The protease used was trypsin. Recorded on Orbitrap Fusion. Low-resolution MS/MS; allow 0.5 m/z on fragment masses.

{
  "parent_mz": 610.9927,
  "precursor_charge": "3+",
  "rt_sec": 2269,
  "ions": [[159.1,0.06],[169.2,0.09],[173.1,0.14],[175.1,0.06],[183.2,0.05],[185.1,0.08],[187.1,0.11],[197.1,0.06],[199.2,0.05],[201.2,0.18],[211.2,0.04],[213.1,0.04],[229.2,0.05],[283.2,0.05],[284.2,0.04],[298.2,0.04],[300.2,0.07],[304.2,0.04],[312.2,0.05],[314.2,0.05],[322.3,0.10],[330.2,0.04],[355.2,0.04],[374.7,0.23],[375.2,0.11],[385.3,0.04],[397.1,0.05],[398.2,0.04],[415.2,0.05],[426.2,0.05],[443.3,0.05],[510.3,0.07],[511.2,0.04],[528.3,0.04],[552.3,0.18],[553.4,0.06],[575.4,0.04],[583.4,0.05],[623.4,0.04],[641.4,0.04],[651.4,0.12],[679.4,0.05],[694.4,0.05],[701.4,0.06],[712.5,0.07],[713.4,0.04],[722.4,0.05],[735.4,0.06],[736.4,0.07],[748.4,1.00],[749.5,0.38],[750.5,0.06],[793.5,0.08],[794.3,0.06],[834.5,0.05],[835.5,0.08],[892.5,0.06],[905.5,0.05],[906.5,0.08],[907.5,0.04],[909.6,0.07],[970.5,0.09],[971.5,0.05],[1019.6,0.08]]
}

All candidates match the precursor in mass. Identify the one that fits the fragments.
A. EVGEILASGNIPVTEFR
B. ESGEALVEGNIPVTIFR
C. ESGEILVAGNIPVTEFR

It is A, EVGEILASGNIPVTEFR. Matched b and y ions by option: 12 for A, 3 for B and 7 for C.

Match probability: 99%
Annotated peaks: y1 175.1 | y2 322.3 | y4 552.3 | y5 651.4 | y6 748.4 | y6 2+ 374.7 | b2 229.2 | b4 415.2 | b5 528.3 | b6 641.4 | b7 712.5 | b10 970.5 | y2-H2O 304.2 | b2-H2O 211.2 | b5-H2O 510.3 | b6-H2O 623.4 | b7-H2O 694.4 | a2 201.2 | y4 13C 553.4 | y6 13C 749.5 | b10 13C 971.5